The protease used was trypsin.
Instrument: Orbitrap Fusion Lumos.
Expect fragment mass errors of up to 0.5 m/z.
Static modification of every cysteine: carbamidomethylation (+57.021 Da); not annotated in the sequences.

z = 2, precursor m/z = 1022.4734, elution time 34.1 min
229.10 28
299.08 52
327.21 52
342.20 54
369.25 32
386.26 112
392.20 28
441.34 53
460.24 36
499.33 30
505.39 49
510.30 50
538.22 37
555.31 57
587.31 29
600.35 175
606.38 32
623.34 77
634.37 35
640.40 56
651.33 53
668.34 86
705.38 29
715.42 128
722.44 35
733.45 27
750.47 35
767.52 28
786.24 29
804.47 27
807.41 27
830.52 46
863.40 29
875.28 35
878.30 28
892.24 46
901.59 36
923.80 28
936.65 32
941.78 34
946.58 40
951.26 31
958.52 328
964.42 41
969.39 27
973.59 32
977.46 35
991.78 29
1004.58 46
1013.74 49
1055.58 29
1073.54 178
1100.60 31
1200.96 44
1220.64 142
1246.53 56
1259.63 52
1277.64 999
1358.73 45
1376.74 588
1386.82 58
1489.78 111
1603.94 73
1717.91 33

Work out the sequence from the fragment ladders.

The precursor sits at m/z 1022.4734 with charge 2+, so the neutral mass is 2042.932 Da.

y series, C-terminal end first, starting from the mass of water plus a proton (19.018):
y? 386.26: +367.24 = unidentified residues
y? 499.33: +113.07 = L/I
y? 600.35: +101.02 = T
y? 715.42: +115.07 = D
y? 830.52: +115.10 = D
y? 901.59: +71.07 = A
y? 958.52: +56.93 = G
y? 1073.54: +115.02 = D
y? 1220.64: +147.10 = F
y? 1277.64: +57.00 = G
y? 1376.74: +99.10 = V
y? 1489.78: +113.04 = L/I
y? 1603.94: +114.16 = N
y? 1717.91: +113.97 = N
Gap from the last y ion to MH+: 326.03 = maybe Y + Y

The b series goes from the N-terminus, and its starting value is a proton (1.007):
b2 327.21: +326.20 = maybe Y + Y
b3 441.34: +114.13 = N
b4 555.31: +113.97 = N
b5 668.34: +113.03 = L/I
b6 767.52: +99.18 = V

Putting the steps together: [326.20 Da]NNLVGFDGADDTL[367.24 Da]. This is not a full sequence. Read L as L or I.

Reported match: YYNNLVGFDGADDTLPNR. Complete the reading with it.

326.20 = YY (calculated 326.127)
367.24 = PNR (calculated 367.197)
Whole peptide: calculated 2042.933 Da, measured 2042.932.

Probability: 99%
Fragment annotation:
ion	m/z
b2	327.21
y3-NH3	369.25
y3	386.26
b3	441.34
y4	499.33
b4-NH3	538.22
b4	555.31
y5	600.35
a5	640.40
b5-NH3	651.33
b5	668.34
y6	715.42
b6-NH3	750.47
b6	767.52
b7-NH3	807.41
y7	830.52
y8	901.59
y9	958.52
y10-H2O	1055.58
y10	1073.54
y11	1220.64
y12-H2O	1259.63
y12	1277.64
y13-H2O	1358.73
y13	1376.74
y14	1489.78
y15	1603.94
y16	1717.91